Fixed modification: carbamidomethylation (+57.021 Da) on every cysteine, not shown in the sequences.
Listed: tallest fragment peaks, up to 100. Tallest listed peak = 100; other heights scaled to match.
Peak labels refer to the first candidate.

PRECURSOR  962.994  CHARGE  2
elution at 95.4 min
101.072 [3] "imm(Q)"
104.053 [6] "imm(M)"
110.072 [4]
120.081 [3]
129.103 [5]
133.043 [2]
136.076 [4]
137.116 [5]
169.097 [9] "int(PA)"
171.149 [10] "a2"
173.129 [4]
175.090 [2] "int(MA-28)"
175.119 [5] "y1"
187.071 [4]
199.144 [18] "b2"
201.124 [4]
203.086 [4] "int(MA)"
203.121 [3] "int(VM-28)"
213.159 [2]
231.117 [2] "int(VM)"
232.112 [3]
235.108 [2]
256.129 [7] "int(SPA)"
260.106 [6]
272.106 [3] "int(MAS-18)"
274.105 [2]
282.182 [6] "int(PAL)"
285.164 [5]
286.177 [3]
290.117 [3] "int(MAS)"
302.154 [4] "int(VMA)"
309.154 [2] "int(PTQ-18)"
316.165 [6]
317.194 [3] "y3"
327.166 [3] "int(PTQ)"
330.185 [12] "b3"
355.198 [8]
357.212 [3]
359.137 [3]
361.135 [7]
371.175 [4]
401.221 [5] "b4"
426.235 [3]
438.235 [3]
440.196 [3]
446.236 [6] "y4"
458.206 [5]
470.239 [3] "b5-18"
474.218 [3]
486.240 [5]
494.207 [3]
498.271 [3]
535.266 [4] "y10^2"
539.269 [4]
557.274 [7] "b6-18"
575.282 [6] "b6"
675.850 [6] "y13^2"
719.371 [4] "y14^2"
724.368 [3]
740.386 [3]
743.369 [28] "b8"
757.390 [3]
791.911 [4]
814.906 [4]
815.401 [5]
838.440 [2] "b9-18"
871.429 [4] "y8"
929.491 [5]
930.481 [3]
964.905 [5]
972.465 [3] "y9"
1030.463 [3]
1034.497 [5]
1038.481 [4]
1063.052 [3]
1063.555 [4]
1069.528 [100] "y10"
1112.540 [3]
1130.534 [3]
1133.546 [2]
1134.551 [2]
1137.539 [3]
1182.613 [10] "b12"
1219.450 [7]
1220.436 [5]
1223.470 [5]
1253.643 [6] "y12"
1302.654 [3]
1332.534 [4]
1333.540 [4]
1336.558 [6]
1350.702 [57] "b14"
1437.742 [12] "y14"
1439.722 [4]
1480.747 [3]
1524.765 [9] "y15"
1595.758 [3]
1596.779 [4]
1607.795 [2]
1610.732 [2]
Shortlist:
1. VVMASSPALPTQPAEEAAR	0.99
Chemical formula: C82H137N23O28S
Calculated mass: 1923.9724 Da
Matched intensity: 62%
Bonds covered: 15 of 18
Species: Homo sapiens

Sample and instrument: Source species: Homo sapiens. Experimental condition: material: cultured cells; method: SILAC triplex (light, medium, heavy), Q Exactive HCD DDA; mixed cell types: embryonic stem cells, embryonic stem cell-derived MSC, bone marrow-derived MSC; extract: chromatin-bound protein fraction; fraction: 2. Precursors were fragmented using HCD.